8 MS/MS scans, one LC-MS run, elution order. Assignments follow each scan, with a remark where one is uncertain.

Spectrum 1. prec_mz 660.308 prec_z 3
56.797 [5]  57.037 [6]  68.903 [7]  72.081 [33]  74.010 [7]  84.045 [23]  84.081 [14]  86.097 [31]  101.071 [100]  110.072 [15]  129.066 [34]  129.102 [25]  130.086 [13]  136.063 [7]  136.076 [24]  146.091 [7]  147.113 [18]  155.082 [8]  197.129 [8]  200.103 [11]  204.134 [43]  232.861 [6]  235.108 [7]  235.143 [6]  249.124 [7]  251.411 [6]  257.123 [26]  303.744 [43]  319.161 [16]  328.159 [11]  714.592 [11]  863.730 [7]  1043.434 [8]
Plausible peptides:
#1 GAQAYVN[+0.9840]GGARPDDSTVDGK, favoured, 80%
Neutral mass: 1977.902 Da
What each peak is:
  101.071 a2
  204.134 y2
  129.066 b2
  72.081 immonium V
  257.123 b3
  129.102 y1-H2O
  136.076 immonium Y
  84.045 immonium Q-NH3
  147.113 y1
  319.161 y3
  84.081 immonium K-NH3
  130.086 y1-NH3
  200.103 internal AQ
  328.159 b4
  235.108 internal AY

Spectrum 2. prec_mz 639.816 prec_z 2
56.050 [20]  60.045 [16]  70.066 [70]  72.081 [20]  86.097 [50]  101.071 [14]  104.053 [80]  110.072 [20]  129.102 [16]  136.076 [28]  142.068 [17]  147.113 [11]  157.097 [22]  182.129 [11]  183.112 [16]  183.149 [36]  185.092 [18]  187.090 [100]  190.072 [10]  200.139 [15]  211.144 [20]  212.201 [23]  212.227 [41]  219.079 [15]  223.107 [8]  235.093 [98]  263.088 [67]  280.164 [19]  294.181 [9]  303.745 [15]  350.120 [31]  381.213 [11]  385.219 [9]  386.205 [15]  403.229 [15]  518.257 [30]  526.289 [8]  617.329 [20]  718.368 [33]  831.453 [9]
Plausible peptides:
#1 MMSPLTVDQQK picked at isotope +1, secure, 99%
Backbone bonds with an ion: 8 of 10
Neutral mass: 1277.617 Da (M+1 peak)
Order not fixed by the main ion series: none
What each peak is:
  235.093 a2
  104.053 immonium M
  70.066 immonium P
  263.088 b2
  86.097 immonium L/I
  183.149 internal PL-CO
  718.368 y6
  350.120 b3
  518.257 y4
  157.097 internal SP-CO
  211.144 internal PL
  72.081 immonium V
  617.329 y5
  185.092 internal SP
  60.045 immonium S
  129.102 y1-H2O
  386.205 y3-NH3
  403.229 y3
  219.079 internal MS
  101.071 immonium Q
  147.113 y1
  831.453 y7
  385.219 y3-H2O
  526.289 internal PLTVD

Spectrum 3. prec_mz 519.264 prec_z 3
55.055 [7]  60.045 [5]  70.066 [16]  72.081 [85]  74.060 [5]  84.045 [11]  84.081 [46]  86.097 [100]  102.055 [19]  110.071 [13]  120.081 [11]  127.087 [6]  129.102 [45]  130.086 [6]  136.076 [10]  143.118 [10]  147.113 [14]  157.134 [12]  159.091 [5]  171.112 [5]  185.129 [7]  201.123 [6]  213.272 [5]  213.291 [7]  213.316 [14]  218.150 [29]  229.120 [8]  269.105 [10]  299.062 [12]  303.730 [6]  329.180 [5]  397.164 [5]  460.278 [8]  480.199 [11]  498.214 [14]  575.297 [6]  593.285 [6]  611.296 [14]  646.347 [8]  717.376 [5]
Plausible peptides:
#1 HMQTLVEAADLEAK, secure, 99%
Backbone bonds with an ion: 10 of 13
Neutral mass: 1554.770 Da
Peptide ends: one end was not made by the enzyme
Order not fixed by the main ion series: H1-M2, V6-E7, L11-E12
What each peak is:
  86.097 immonium L/I
  72.081 immonium V
  84.081 immonium K-NH3
  129.102 y1-H2O
  218.150 y2
  102.055 immonium E
  147.113 y1
  498.214 b4
  611.296 b5
  110.071 immonium H
  480.199 b4-H2O
  84.045 immonium E-H2O
  269.105 b2
  646.347 y6
  460.278 y4
  229.120 internal VE
  201.123 y2-NH3
  593.285 b5-H2O
  575.297 y5
  130.086 y1-NH3
  397.164 b3
  74.060 y1++
  717.376 y7
  329.180 y3-H2O

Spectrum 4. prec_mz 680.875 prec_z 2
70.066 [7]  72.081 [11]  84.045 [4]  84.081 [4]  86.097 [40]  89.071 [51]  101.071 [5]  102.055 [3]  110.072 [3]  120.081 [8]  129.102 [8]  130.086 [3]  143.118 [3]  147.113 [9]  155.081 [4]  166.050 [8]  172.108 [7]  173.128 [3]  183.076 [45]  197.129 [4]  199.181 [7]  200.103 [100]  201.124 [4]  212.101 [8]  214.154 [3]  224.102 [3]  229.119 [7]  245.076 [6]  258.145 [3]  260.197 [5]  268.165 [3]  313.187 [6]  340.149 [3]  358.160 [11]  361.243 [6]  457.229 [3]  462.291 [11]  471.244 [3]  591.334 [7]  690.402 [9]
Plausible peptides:
#1 AQLDEIVETTLK picked at isotope +1, secure, 99%
Backbone bonds with an ion: 8 of 11
Neutral mass: 1359.735 Da (M+1 peak)
Order not fixed by the main ion series: A1-Q2, D4-I6
What each peak is:
  200.103 b2
  183.076 b2-NH3
  86.097 immonium L/I
  358.160 internal LDE
  462.291 y4
  72.081 immonium V
  147.113 y1
  690.402 y6
  129.102 y1-H2O
  229.119 internal LD
  591.334 y5
  172.108 a2
  361.243 y3
  313.187 b3
  245.076 internal DE
  101.071 immonium Q
  260.197 y2
  84.081 immonium K-NH3
  201.124 internal LD-CO
  84.045 immonium E-H2O
  130.086 y1-NH3
  102.055 immonium E
  471.244 internal LDEI
  340.149 internal LDE-H2O
  457.229 internal DEIV

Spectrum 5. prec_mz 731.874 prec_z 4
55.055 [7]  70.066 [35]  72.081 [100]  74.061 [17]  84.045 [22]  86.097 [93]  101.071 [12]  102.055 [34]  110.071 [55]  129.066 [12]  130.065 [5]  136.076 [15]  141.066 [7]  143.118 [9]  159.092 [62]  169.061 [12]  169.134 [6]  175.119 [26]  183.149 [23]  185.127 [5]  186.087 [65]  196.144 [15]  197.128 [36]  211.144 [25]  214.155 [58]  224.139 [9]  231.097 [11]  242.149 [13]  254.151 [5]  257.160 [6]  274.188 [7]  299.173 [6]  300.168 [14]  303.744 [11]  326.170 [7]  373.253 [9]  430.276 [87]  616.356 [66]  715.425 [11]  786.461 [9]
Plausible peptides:
#1 QITEYNQHLSSVHTADALEAVWGVVR picked at isotope +1, probable, 90%
Backbone bonds with an ion: 8 of 25
Neutral mass: 2923.467 Da (M+1 peak)
Order not fixed by the main ion series: Q1-I2, T3-E19
What each peak is:
  72.081 immonium V
  86.097 immonium L/I
  430.276 y4
  616.356 y5
  159.092 immonium W
  214.155 a2
  110.071 immonium H
  102.055 immonium E
  175.119 y1
  84.045 immonium E-H2O
  74.061 immonium T
  136.076 immonium Y
  300.168 y5-NH3++
  242.149 b2
  101.071 a1
  231.097 internal TE
  715.425 y6
  224.139 b2-H2O
  373.253 y3
  786.461 y7
  326.170 b3-NH3
  274.188 y2
  257.160 y2-NH3
  185.127 internal AL

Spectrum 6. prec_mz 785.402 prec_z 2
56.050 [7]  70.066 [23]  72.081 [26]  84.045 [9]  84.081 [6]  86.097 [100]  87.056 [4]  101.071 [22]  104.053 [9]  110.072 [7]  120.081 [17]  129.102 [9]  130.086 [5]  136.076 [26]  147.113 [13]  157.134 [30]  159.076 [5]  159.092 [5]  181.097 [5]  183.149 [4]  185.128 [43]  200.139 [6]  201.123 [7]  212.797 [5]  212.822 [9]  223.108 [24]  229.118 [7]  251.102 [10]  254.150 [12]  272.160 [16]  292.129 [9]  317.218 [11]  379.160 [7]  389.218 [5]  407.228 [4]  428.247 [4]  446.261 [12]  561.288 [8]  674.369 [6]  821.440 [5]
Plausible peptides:
#1 LASYQWFLDEGIK, secure, 99%
Backbone bonds with an ion: 8 of 12
Neutral mass: 1568.789 Da
Peptide ends: one end was not made by the enzyme
Order not fixed by the main ion series: L1-A2, Y4-W6, G11-I12
What each peak is:
  86.097 immonium L/I
  185.128 b2
  157.134 a2
  136.076 immonium Y
  223.108 internal SY-CO
  101.071 immonium Q
  120.081 immonium F
  272.160 b3
  147.113 y1
  254.150 b3-H2O
  446.261 y4
  317.218 y3
  251.102 internal SY
  292.129 internal YQ
  129.102 y1-H2O
  84.045 immonium E-H2O
  561.288 y5
  201.123 internal LD-CO
  379.160 internal SYQ
  229.118 internal LD
  84.081 immonium K-NH3
  674.369 y6
  821.440 y7
  130.086 y1-NH3
  159.076 internal AS
  159.092 immonium W
  428.247 y4-H2O

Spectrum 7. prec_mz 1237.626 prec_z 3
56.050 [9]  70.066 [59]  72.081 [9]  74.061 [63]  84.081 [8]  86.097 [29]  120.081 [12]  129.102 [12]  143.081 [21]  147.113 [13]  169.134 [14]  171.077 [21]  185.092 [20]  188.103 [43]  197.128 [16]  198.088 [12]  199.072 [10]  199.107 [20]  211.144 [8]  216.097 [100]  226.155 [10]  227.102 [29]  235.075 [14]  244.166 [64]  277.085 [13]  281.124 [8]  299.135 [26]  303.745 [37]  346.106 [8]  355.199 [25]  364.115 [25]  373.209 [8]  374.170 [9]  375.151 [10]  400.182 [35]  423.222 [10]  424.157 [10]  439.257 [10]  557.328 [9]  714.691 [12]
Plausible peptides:
#1 NTTTGDSLTAVDHPLVLESM[+15.9949]EFPEPVIELAIEPK picked at isotope +2, uncertain, 60%
Neutral mass: 3709.856 Da (M+2 peak)
What each peak is:
  216.097 b2
  244.166 y2
  74.061 y1++
  70.066 immonium P
  188.103 a2
  400.182 b4-H2O
  86.097 immonium L/I
  227.102 internal PE
  299.135 b3-H2O
  355.199 y3-H2O
  364.115 internal ESM[+15.9949]
  199.107 internal PE-CO
  197.128 internal PV
  235.075 internal SM[+15.9949]
  169.134 internal PV-CO
  147.113 y1
  277.085 internal M[+15.9949]E
  129.102 y1-H2O
  120.081 immonium F
  198.088 b2-H2O
  199.072 b2-NH3
  375.151 internal TTGD
  226.155 y2-H2O
  439.257 internal EPVI
  423.222 internal PEPV
  424.157 internal M[+15.9949]EF
  374.170 internal EFP
  72.081 immonium V
  557.328 y5
  373.209 y3
  211.144 internal PL
  346.106 internal ESM[+15.9949]-H2O
  84.081 immonium K-NH3

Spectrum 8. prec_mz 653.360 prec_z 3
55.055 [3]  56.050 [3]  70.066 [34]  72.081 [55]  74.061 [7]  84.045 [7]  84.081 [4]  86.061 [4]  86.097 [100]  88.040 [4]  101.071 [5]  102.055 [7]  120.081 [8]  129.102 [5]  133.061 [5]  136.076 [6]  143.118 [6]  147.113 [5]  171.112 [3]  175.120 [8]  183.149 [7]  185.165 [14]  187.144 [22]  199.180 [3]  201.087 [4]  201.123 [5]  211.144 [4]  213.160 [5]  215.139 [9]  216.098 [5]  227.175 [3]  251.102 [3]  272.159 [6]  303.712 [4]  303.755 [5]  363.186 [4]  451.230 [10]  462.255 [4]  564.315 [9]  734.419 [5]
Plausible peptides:
#1 TLGITNVDPLAEGLLFER, uncertain, 55%
Neutral mass: 1957.058 Da
What each peak is:
  86.097 immonium L/I
  72.081 immonium V
  70.066 immonium P
  187.144 a2
  451.230 y3
  215.139 b2
  564.315 y4
  175.120 y1
  120.081 immonium F
  102.055 immonium E
  183.149 internal PL-CO
  84.045 immonium E-H2O
  74.061 a1
  143.118 internal LG-CO
  272.159 b3
  216.098 internal TN
  734.419 y6
  211.144 internal PL
  88.040 immonium D
  201.087 internal AE
  171.112 internal LG
  199.180 internal LL-CO
  227.175 internal LL

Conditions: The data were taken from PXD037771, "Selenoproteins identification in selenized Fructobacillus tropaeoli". Organism: Fructobacillus tropaeoli. Sample details: strain: CRL 2034; material: cell-free extract; medium: MRSf; time: 24 h growth; extract: size-exclusion chromatography selenium peak fraction, trypsin digest. Digestion enzyme: trypsin. MS/MS on Q Exactive HF, fragmentation by HCD.